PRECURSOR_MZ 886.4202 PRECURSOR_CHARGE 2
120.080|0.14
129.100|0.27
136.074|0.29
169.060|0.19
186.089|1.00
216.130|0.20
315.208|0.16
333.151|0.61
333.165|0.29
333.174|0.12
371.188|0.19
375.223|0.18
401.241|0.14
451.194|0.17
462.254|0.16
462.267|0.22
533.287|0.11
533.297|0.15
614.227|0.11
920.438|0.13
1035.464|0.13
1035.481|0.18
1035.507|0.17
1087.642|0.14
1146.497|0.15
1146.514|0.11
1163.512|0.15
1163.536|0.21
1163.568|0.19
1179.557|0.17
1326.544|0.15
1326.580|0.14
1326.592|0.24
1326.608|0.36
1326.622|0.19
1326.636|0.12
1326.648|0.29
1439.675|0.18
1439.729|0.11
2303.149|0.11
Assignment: GQFLYQDSNWASKVE
How sure: confident
Mass error: +2.6 ppm
Matched intensity: 47%
Source protein: Transferrin receptor protein 1 (TFRC, P02786)
Precursor neutral mass: 1770.826 Da
Order not fixed by the main ion series: G1-Q2, S8-W10, K13-E15
Peaks accounted for: {"120.080": "immonium F", "136.074": "immonium Y", "169.060": "b2-NH3", "186.089": "b2", "333.151": "b3", "375.223": "y3", "462.254": "y4", "533.297": "y5", "920.438": "y8", "1035.464": "b9-H2O", "1035.481": "y9", "1146.514": "y10-NH3", "1163.536": "y10", "1326.592": "y11", "1439.675": "y12"}

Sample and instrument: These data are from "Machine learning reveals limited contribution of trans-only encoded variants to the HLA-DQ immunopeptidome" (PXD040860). Organism of origin: Homo sapiens. A protease was not used on the sample before the peptides were measured. Measured on TripleTOF 5600.